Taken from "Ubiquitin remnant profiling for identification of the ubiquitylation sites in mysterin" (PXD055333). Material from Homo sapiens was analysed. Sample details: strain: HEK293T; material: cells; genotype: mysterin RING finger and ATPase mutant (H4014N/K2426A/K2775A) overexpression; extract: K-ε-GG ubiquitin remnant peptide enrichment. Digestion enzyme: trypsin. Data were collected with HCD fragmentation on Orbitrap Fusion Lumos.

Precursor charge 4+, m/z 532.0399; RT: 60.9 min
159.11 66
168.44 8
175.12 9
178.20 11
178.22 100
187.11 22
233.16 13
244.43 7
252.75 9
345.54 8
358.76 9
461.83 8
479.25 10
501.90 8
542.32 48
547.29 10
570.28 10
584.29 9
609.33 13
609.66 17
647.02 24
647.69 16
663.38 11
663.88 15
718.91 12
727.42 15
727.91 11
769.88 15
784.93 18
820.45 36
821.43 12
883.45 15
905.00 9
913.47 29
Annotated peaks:
- 175.12: y1
- 727.42: y6
- 542.32: y10(2+)
- 663.38: y11(2+)
- 784.93: y13(2+)
- 820.45: y14(2+)
- 547.29: y14(3+)
- 913.47: y16(2+)
- 609.33: y16(3+)
- 647.02: y17(3+)
- 187.11: b2
- 718.91: y12-NH3(2+)
- 159.11: a2
- 663.88: y11(2+) iso1
Peptide candidates:
* SVLGEADQK[+114.0429]GSLVAPDRLR, 0.90
Modifications: a diglycine remnant of ubiquitin on K9 | Chemical formula: C89H153N29O31 | Cleavages seen: 8 of 18 | Observed mass: 2124.130 Da | Order taken from the database: S1-V2, G4-E5, D7-Q8, G10-V13, A14-L18